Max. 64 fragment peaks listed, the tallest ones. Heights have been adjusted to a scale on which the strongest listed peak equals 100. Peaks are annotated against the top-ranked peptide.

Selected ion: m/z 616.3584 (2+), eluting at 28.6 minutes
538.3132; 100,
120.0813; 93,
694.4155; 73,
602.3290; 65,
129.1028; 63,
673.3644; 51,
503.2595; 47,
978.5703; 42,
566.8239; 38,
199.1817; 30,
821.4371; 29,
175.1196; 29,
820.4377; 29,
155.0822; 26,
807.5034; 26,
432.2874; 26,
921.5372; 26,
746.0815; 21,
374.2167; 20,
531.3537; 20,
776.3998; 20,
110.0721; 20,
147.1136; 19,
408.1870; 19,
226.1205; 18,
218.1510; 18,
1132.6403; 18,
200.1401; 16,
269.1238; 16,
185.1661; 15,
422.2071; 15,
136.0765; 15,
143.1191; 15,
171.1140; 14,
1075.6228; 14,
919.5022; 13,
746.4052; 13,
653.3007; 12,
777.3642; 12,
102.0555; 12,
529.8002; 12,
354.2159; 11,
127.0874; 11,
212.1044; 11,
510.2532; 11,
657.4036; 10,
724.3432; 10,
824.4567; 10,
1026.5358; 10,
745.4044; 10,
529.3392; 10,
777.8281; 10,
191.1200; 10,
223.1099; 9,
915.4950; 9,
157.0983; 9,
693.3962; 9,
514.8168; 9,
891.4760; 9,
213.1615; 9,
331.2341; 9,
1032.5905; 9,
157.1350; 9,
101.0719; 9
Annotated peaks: 147.1136 y1 +K | 218.1510 y2 +A | 331.2341 y3 +L | 432.2874 y4 +T | 531.3537 y5 +V | 694.4155 y6 +Y | 807.5034 y7 +L | 921.5372 y8 +N | 978.5703 y9 +G | 1075.6228 y10 +P | 538.3132 y10++ | 1132.6403 y11 +G | 566.8239 y11++ | 157.0983 b2 +VG | 200.1401 y2-H2O | 529.8002 y10-NH3++ | 408.1870 b5-NH3 | 129.1028 a2 | 212.1044 int GPG | 269.1238 int PGN | 136.0765 imm. Y
Candidate sequences: {"VGPGNLYVTLAK": "very strong"}
Mods: none
Precursor neutral mass: 1230.702 Da
Cleavage: one end was not made by the enzyme

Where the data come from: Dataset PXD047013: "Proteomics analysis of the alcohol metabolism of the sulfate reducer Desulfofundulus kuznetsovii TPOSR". Sample from Desulfofundulus sp. TPOSR. Recorded for this sample: strain: TPOSR (DSM 110707); genome: GCF_011393055.1; material: cells; treatment: lactate (20 mM) as electron donor; time: mid-exponential phase. Proteolysis: trypsin. The instrument in this experiment was Orbitrap Exploris 480; ions were fragmented by HCD.